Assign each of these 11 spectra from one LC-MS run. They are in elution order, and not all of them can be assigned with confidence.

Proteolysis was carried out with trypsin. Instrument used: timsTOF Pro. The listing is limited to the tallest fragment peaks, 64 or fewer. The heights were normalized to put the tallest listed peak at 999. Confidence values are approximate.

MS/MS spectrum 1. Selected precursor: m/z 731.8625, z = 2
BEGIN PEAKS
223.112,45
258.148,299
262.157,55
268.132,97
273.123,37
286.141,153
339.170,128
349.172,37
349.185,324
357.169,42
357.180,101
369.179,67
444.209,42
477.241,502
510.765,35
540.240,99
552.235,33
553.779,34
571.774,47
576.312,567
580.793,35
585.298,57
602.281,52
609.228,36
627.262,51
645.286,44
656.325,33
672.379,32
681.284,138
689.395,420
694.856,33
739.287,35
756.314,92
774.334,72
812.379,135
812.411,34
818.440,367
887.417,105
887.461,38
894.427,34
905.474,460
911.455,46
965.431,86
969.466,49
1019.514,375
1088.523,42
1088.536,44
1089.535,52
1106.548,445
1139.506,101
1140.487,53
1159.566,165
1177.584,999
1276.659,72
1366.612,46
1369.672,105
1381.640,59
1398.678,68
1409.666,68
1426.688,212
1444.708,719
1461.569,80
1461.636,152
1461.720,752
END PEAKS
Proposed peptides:
1) E(cam)VASNSELVQSSR - low, 55%
2) (cam)-EVASNSELVQSSR - very low, 35%
The doubt is over which residue is modified.
Protein's organism: Homo sapiens
Ion assignments (best match): 258.148 a2+; 268.132 b2-H2O+; 273.123 int. ASN; 286.141 b2+; 339.170 b3-H2O+; 349.185 y3+; 357.180 b3+; 444.209 b4+; 477.241 y4+; 540.240 b5-H2O+; 553.779 y10++; 576.312 y5+; 645.286 b6+; 672.379 y6-NH3+; 689.395 y6+; 756.314 b7-H2O+; 774.334 b7+; 818.440 y7+; 887.417 b8+; 887.461 y8-H2O+; 905.474 y8+; 969.466 b9-NH3+; 1019.514 y9+; 1088.536 y10-H2O+; 1089.535 y10-H2O+ isotope; 1106.548 y10+; 1159.566 y11-H2O+; 1177.584 y11+; 1276.659 y12+

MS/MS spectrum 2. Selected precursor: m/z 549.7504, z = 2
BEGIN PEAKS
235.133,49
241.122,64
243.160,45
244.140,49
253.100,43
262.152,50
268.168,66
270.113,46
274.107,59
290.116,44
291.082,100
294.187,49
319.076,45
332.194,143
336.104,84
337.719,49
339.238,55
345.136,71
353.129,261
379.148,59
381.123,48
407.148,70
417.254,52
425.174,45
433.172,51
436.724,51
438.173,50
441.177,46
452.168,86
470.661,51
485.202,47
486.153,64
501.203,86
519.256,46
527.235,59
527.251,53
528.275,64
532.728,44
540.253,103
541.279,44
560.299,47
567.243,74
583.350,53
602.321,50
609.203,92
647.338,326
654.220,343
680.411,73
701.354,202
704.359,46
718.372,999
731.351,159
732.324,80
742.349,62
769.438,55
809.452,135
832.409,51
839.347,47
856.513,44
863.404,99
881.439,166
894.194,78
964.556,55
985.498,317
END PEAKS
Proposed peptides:
1) (cam)-C(cam)YASDIANK - fairly high, 90%
Modifications: carbamidomethylation on the N-terminus and carbamidomethylation on C1; Calculated mass: 1097.4812 Da; Precursor mass error: +4.6 ppm; Explained intensity: 42%; Bond coverage: 6 of 8; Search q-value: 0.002
Ion assignments: 274.107 int. ASD; 332.194 y3+; 353.129 a2+; 381.123 b2+; 560.299 y5+; 647.338 y6+; 654.220 b5+; 701.354 y7-NH3+; 718.372 y7+; 881.439 y8+

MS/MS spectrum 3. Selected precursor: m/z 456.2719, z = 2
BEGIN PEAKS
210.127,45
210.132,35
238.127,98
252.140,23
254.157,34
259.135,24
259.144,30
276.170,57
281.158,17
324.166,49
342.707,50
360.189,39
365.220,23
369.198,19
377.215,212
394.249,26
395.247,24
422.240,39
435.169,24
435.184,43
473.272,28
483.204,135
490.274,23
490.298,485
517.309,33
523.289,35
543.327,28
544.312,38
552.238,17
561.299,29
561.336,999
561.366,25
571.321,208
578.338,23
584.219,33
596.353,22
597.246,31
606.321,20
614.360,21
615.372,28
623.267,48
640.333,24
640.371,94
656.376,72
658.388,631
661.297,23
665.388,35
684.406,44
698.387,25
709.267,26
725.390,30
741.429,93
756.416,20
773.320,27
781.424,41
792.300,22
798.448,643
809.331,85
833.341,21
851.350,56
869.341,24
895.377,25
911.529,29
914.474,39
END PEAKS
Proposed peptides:
1) LGT(-h2o)PALTTR - fairly high, 90%
Modifications: dehydration on T3; Calculated mass: 910.5236 Da; Precursor mass error: +6.2 ppm; Explained intensity: 64%; Bond coverage: 7 of 8; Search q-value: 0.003
Ion assignments: 276.170 y2+; 360.189 y3-NH3+; 365.220 int. T(-h2o)PAL; 377.215 y3+; 422.240 b5+; 473.272 y4-NH3+; 490.298 y4+; 517.309 b6-H2O+; 543.327 y5-H2O+; 544.312 y5-NH3+; 561.336 y5+; 658.388 y6+; 741.429 y7+; 781.424 y8-NH3+; 798.448 y8+; 911.529 precursor+

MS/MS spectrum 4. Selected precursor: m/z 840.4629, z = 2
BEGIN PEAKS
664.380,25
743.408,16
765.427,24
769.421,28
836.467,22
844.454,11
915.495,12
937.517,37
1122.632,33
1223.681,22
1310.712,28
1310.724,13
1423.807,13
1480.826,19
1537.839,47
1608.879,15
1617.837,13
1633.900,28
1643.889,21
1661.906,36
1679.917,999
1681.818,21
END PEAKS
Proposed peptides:
1) AAGGLSTK(cam)TATAFGITR - fairly high, 90%
Modifications: carbamidomethylation on K8; Calculated mass: 1678.9002 Da; Precursor mass error: +6.6 ppm; Explained intensity: 91%; Bond coverage: 11 of 16; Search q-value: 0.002
Ion assignments: 664.380 y6+; 743.408 b8+; 765.427 y7+; 769.421 y15++; 836.467 y8+; 844.454 b9+; 915.495 b10+; 937.517 y9+; 1122.632 y10+; 1223.681 y11+; 1310.712 y12+; 1423.807 y13+; 1480.826 y14+; 1537.839 y15+; 1608.879 y16+; 1679.917 precursor+

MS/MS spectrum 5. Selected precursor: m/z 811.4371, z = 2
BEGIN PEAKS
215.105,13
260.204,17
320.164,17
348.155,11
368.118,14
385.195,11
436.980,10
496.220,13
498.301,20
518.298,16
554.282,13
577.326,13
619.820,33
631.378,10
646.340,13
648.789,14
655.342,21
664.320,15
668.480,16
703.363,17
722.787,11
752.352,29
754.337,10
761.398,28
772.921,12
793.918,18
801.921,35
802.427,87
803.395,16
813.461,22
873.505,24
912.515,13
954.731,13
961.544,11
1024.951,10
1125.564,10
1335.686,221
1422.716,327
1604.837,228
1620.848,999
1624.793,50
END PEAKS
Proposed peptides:
1) VVSPYDSEDAKGLLK at M+1 - medium, 65%
Ion assignments: 348.155 int. SPY; 619.820 y11++; 761.398 y14++; 801.921 precursor-H2O++; 802.427 precursor-H2O++ isotope; 873.505 y8+; 1335.686 y12+; 1422.716 y13+; 1620.848 precursor+

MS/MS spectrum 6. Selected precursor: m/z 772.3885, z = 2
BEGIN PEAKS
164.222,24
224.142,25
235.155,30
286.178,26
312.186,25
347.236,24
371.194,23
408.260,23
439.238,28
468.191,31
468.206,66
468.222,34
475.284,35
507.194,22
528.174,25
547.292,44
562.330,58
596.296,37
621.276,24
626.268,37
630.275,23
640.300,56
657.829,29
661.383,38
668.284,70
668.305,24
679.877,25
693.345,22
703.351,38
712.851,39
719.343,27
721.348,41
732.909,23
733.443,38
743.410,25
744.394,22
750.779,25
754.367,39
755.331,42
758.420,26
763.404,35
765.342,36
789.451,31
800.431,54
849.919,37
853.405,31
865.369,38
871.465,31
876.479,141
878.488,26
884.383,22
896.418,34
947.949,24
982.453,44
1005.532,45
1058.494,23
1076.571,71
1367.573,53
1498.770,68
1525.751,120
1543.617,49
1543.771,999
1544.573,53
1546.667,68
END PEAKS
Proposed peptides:
1) QLED(-h2o)AESQVSQLSK - medium, 80%
2) QLE(-h2o)DAESQVSQLSK - very low, 10%
The doubt is over which residue is modified.
Ion assignments (best match): 224.142 b2-H2O+; 347.236 y3+; 371.194 b3+; 468.206 b4+; 475.284 y4+; 562.330 y5+; 640.300 a6+; 661.383 y6+; 668.284 b6+; 755.331 b7+; 789.451 y7+; 865.369 b8-H2O+; 876.479 y8+; 982.453 b9+; 1005.532 y9+; 1076.571 y10+; 1543.771 precursor+

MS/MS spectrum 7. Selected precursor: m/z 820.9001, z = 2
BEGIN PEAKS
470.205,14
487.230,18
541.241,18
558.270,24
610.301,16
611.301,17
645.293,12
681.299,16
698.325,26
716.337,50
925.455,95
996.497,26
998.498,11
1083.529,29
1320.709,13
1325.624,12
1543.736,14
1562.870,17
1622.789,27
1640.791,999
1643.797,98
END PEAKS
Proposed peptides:
1) PAFGNASAPAFGNTYR - fairly high, 90%
Modifications: none; Calculated mass: 1639.7743 Da; Precursor mass error: +6.9 ppm; Explained intensity: 87%; Bond coverage: 7 of 15; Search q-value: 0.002; Protein's organism: Plasmodium berghei
Ion assignments: 470.205 b5-NH3+; 487.230 b5+; 541.241 b6-NH3+; 558.270 b6+; 610.301 y5+; 645.293 b7+; 698.325 b8-H2O+; 716.337 b8+; 925.455 y8+; 996.497 y9+; 1083.529 y10+; 1325.624 y13+; 1543.736 y15+; 1640.791 precursor+

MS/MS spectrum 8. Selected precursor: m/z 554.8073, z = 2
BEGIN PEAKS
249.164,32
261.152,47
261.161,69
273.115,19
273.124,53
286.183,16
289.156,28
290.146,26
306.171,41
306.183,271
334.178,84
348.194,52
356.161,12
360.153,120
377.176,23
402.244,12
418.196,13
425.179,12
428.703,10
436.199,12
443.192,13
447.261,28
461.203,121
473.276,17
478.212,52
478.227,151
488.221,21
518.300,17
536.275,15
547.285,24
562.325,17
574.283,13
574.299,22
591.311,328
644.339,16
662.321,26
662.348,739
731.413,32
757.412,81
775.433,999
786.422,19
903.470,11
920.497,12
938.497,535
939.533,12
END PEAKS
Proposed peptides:
1) (cam)-LYIAITSDR - fairly high, 85%
Modifications: carbamidomethylation on the N-terminus; Calculated mass: 1107.5924 Da; Precursor mass error: +6.9 ppm; Explained intensity: 84%; Bond coverage: 7 of 8; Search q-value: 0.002
Ion assignments: 273.124 y2-NH3+; 290.146 y2+; 306.183 a2+; 334.178 b2+; 348.194 int. YIA; 360.153 y3-NH3+; 377.176 y3+; 447.261 b3+; 461.203 y4-NH3+; 478.227 y4+; 518.300 b4+; 574.283 y5-NH3+; 591.311 y5+; 644.339 y6-H2O+; 662.348 y6+; 775.433 y7+; 938.497 y8+

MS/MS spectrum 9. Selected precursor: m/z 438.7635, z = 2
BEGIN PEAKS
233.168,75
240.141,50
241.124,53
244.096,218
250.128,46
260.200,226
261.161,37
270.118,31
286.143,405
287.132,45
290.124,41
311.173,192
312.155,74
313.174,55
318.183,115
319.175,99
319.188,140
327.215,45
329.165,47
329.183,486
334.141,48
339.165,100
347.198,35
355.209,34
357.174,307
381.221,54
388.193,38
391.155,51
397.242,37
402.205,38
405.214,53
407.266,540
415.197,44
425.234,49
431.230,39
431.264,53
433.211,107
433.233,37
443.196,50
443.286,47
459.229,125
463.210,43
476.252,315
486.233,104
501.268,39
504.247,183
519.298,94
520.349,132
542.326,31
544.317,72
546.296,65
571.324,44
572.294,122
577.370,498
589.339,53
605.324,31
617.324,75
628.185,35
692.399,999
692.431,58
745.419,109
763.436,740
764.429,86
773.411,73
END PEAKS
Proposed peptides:
1) LADGLFLK - high, 99%
Modifications: none; Calculated mass: 875.5117 Da; Precursor mass error: +0.9 ppm; Explained intensity: 55%; Bond coverage: 6 of 7; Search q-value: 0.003
Ion assignments: 260.200 y2+; 261.161 int. LF; 318.183 int. GLF; 329.183 a4+; 339.165 b4-H2O+; 357.174 b4+; 407.266 y3+; 431.264 int. GLFL; 433.211 int. DGLF; 520.349 y4+; 577.370 y5+; 589.339 a6+; 617.324 b6+; 692.399 y6+; 745.419 y7-H2O+; 763.436 y7+

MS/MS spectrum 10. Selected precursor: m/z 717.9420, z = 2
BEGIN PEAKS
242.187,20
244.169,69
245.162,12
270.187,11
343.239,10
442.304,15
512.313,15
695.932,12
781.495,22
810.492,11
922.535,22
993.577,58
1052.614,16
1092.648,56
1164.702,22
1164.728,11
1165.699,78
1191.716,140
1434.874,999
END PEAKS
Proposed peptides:
1) (cam)-IVIELRPDVVPK - medium, 70%
Ion assignments: 242.187 a2+; 244.169 y2+; 343.239 y3+; 442.304 y4+; 512.313 b4+; 781.495 b6+; 810.492 y7+; 993.577 b8+; 1052.614 y9+; 1092.648 b9+; 1165.699 y10+; 1191.716 b10+; 1434.874 precursor+

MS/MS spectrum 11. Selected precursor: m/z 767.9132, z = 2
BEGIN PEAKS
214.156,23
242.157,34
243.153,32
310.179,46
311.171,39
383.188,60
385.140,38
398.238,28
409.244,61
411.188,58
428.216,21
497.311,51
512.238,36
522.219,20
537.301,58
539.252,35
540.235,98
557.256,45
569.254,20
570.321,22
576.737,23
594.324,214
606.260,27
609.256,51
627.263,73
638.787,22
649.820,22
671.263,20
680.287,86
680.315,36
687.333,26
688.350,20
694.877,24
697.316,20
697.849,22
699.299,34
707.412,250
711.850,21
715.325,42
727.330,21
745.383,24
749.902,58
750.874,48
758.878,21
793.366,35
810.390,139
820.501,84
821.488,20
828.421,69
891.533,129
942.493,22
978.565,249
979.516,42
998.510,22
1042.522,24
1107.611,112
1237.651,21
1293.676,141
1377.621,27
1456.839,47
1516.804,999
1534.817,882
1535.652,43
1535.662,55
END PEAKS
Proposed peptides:
1) QLGEESALLGQVYK - high, 99%
Modifications: none; Calculated mass: 1533.8039 Da; Precursor mass error: +5.2 ppm; Explained intensity: 56%; Bond coverage: 10 of 13; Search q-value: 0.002
Ion assignments: 214.156 a2+; 310.179 y2+; 409.244 y3+; 411.188 b4-NH3+; 428.216 b4+; 537.301 y4+; 539.252 b5-H2O+; 540.235 b5-NH3+; 557.256 b5+; 594.324 y5+; 627.263 b6-NH3+; 687.333 a7+; 694.877 y13-H2O++; 697.316 b7-H2O+; 707.412 y6+; 715.325 b7+; 810.390 b8-H2O+; 820.501 y7+; 828.421 b8+; 891.533 y8+; 978.565 y9+; 998.510 b10+; 1107.611 y10+; 1293.676 y12+; 1534.817 precursor+